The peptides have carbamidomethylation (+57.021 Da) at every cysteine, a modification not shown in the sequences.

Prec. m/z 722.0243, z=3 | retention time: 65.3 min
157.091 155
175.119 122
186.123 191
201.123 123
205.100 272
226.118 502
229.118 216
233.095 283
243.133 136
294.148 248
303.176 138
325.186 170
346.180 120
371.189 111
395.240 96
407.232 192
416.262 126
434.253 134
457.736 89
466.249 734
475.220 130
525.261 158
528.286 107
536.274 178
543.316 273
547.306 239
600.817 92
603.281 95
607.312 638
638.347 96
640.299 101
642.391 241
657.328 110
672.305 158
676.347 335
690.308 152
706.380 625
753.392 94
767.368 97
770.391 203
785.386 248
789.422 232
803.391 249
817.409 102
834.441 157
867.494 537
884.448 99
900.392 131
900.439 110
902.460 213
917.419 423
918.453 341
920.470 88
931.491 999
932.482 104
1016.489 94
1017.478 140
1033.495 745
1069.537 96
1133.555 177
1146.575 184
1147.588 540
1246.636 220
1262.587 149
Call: TMLEQSLVESDPQVAEIM[Oxidation]K
Probability correct: 99%
Calculated mass: 2163.0439 Da | Matched intensity: 59% | Backbone bonds with an ion: 15 of 18 | Source protein: Serine hydroxymethyltransferase (SMACR_03713, A0A8S9A4H1) | Precursor neutral mass: 2163.051 Da
What each peak is:
201.123 → internal SL
205.100 → a2
226.118 → internal PQ
229.118 → internal VE
233.095 → b2
243.133 → internal LE
294.148 → y2
325.186 → internal PQV
346.180 → b3
371.189 → internal LEQ
407.232 → y3
434.253 → y8-CH4SO²⁺
457.736 → y8-NH3²⁺
466.249 → y8²⁺
475.220 → b4
536.274 → y4
543.316 → y5-CH4SO
603.281 → b5
607.312 → y5
638.347 → internal PQVAEI
672.305 → b6-H2O
690.308 → b6
706.380 → y6
785.386 → b7-H2O
803.391 → b7
817.409 → y7-NH3
834.441 → y7
867.494 → y8-CH4SO
884.448 → b8-H2O
902.460 → b8
931.491 → y8
1133.555 → y10
1262.587 → y11
Another precursor seems to contribute: NVKGNEQM[Oxidation]VLDELEMLQR, charge 3, m/z 721.36; its peaks: y1 175.119, y2 303.176, y3 416.262, y5 676.347, b8 917.419, y8 1033.495, y9 1146.575

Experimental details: This sample is of Sordaria macrospora origin. Conditions of this sample: strain: R19027 (wild type); genotype: wild type; genome: PRJNA391581; material: mycelium; time: 7 days; medium: BMM liquid medium; method: trypsin digestion, pH 8. Proteins were digested with trypsin.